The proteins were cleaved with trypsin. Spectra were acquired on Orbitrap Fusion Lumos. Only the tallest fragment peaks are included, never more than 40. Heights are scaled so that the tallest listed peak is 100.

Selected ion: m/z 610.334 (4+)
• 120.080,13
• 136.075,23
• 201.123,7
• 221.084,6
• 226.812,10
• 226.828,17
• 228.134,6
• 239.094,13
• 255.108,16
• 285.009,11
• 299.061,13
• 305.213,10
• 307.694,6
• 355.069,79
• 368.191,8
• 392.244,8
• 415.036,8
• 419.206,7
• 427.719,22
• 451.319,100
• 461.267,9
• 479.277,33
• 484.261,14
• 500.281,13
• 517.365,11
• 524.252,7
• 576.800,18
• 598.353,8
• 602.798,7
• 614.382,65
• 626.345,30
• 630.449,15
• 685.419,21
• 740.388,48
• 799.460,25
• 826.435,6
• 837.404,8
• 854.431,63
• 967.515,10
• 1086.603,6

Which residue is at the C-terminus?
Lysine, K.

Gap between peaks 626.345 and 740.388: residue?
Gap of 114.043 observed, consistent with residue mass 114.043 for asparagine (N).

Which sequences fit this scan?
(tmtpro)-SSFNNINASISSINAYK(tmtpro), probability 0.99

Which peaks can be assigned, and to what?
m/z 120.08: imm. F
m/z 136.08: imm. Y
m/z 201.12: internal SI
m/z 228.13: internal NI
m/z 305.21: tag ion
m/z 307.69: y2(2+)
m/z 392.24: b1
m/z 451.32: y1
m/z 461.27: b2-H2O
m/z 479.28: b2
m/z 598.35: a3
m/z 614.38: y2
m/z 626.35: b3
m/z 685.42: y3
m/z 740.39: b4
m/z 799.46: y4
m/z 826.44: a5
m/z 837.40: b5-NH3
m/z 854.43: b5
m/z 967.52: b6
m/z 1086.60: y7

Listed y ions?
y1, y2, y3, y4 and y7.

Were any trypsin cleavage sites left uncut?
Missed sites: 0.

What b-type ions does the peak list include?
b1, b2, b3, b4, b5 and b6.

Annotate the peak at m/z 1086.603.
The peak at m/z 1086.603 is assigned to y7, which represents the last 7 residues (SSINAYK), charge 1+.